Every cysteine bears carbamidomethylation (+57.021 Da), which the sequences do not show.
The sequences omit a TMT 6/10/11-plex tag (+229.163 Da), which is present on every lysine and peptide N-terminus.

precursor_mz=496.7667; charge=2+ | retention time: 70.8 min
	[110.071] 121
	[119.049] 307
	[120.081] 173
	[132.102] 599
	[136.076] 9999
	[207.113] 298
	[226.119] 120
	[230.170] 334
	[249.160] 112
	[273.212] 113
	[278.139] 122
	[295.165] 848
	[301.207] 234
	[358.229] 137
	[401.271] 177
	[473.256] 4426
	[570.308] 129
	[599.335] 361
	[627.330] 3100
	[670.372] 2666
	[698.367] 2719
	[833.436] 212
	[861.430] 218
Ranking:
1) AGDPGAYL - 0.99
Modified residues: only the fixed ones | Calculated mass: 991.5178 Da | Matched intensity: 95% | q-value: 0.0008 | Species: Synechococcus elongatus | Peptide ends: one end was not made by the enzyme | Residues the ladder does not order: none
Explained peaks: 132.102 = y1 | 136.076 = imm(Y) | 226.119 = PGA internal | 230.170 = whole tag | 273.212 = a1 | 295.165 = y2 | 301.207 = b1 | 358.229 = b2 | 473.256 = b3 | 570.308 = b4 | 599.335 = a5 | 627.330 = b5 | 670.372 = a6 | 698.367 = b6 | 833.436 = a7 | 861.430 = b7

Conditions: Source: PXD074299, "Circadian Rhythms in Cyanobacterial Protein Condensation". Taxon: Synechococcus elongatus PCC 7942 = FACHB-805. Sample details: strain: PCC 7942; time: dawn; extract: insoluble pellet fraction. Proteins were digested with trypsin. Fragmentation by HCD; spectra measured on Orbitrap Fusion Lumos.